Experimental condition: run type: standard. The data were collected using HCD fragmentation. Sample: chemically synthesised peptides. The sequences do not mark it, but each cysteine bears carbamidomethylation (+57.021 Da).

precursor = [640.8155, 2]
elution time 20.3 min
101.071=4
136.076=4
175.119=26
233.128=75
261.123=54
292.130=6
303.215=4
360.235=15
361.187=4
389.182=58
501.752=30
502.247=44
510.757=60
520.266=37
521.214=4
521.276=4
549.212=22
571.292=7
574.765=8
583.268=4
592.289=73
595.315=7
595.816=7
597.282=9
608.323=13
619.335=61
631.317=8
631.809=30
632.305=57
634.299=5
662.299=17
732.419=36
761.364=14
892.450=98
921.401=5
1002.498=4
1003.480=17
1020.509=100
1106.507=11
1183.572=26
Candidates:
1. PYQCIVCGKR, probability 99%
Mods: only the fixed ones | Formula: C54H89N17O15S2 | Calculated monoisotopic mass: 1279.6165 Da | Precursor error: -0.1 ppm | Bond coverage: 9 of 9
Matched peaks: 175.119 y1, 303.215 y2, 360.235 y3, 520.266 y4, 619.335 y5, 732.419 y6, 892.450 y7, 1020.509 y8, 510.757 y8(2+), 1183.572 y9, 592.289 y9(2+), 261.123 b2, 389.182 b3, 549.212 b4, 662.299 b5, 761.364 b6, 921.401 b7, 1106.507 b9, 1003.480 y8-17, 502.247 y8-17(2+), 233.128 a2, 361.187 a3, 521.214 a4, 634.299 a5, 631.809 parent-18(2+), 632.305 parent-17(2+), 292.130 int(YQ), 101.071 immonium Q, 136.076 immonium Y